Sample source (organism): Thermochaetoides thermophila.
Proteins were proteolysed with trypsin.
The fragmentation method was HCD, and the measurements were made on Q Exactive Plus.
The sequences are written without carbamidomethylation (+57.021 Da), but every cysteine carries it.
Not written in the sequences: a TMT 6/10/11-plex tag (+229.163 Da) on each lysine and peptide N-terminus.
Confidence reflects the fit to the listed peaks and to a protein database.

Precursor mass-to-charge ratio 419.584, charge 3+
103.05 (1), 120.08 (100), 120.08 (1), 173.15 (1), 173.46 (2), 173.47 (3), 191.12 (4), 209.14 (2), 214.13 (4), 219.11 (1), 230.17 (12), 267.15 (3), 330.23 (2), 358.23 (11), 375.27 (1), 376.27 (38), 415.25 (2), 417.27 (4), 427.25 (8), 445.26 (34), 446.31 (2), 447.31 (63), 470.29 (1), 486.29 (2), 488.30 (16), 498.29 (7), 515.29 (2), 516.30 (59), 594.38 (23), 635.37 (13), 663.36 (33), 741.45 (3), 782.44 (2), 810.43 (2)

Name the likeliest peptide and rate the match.
QSAFFAK - 0.99

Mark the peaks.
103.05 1 unassigned
120.08 100 F immonium
120.08 1 unassigned
173.15 1 unassigned
173.46 2 unassigned
173.47 3 unassigned
191.12 4 internal AF-CO
209.14 2 unassigned
214.13 4 unassigned
219.11 1 internal AF
230.17 12 intact tag
267.15 3 unassigned
330.23 2 a1
358.23 11 b1
375.27 1 unassigned
376.27 38 y1
415.25 2 unassigned
417.27 4 a2
427.25 8 b2-H2O
445.26 34 b2
446.31 2 unassigned
447.31 63 y2
470.29 1 unassigned
486.29 2 unassigned
488.30 16 a3
498.29 7 b3-H2O
515.29 2 unassigned
516.30 59 b3
594.38 23 y3
635.37 13 a4
663.36 33 b4
741.45 3 y4
782.44 2 a5
810.43 2 b5

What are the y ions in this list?
y1, y2, y3 and y4.

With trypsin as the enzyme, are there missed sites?
Count: 0.